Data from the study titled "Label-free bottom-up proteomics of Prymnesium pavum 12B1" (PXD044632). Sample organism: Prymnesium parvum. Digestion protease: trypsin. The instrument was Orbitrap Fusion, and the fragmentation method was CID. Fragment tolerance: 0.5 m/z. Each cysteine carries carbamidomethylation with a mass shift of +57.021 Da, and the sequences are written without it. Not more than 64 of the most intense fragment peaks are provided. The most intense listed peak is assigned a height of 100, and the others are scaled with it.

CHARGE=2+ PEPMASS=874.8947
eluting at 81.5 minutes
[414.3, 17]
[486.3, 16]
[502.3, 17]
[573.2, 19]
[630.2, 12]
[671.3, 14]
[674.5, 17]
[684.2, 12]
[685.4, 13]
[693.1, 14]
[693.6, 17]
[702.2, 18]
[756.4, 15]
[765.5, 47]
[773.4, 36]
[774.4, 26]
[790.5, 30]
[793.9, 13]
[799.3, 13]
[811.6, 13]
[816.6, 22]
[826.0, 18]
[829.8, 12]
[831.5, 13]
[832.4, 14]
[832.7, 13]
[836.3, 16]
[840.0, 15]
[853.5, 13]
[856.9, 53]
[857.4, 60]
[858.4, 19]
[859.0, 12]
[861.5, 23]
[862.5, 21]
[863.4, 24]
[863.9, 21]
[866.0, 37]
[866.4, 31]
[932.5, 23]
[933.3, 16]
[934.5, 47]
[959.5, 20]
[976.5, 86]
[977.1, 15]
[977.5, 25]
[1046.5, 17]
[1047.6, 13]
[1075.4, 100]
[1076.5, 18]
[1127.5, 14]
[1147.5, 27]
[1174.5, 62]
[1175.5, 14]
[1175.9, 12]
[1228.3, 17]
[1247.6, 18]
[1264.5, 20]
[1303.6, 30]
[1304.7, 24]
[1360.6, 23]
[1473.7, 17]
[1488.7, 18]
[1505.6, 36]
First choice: YPNAEVVWCQEEPK
Reliability: 99%
Modifications: only the fixed ones | Elemental formula: C78H113N19O25S | Monoisotopic mass: 1747.7876 Da | Precursor error: -7.3 ppm | Intensity explained: 39% | Cleavages seen: 9 of 13 | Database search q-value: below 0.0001 | Protein match: 2-oxoglutarate dehydrogenase, mitochondrial (AB1Y20_005154, A0AB34J521) | Residues whose order the peaks leave open: Y1-P2, N3-A4, P13-K14
Ion assignments: 502.3 = y4, 630.2 = y5, 674.5 = b6, 756.4 = b7-NH3, 773.4 = b7, 790.5 = y6, 866.0 = precursor-H2O 2+, 959.5 = b8, 976.5 = y7, 1075.4 = y8, 1076.5 = y8 isotope, 1174.5 = y9, 1175.5 = y9 isotope, 1247.6 = b10, 1303.6 = y10, 1304.7 = y10 isotope, 1488.7 = y12, 1505.6 = b12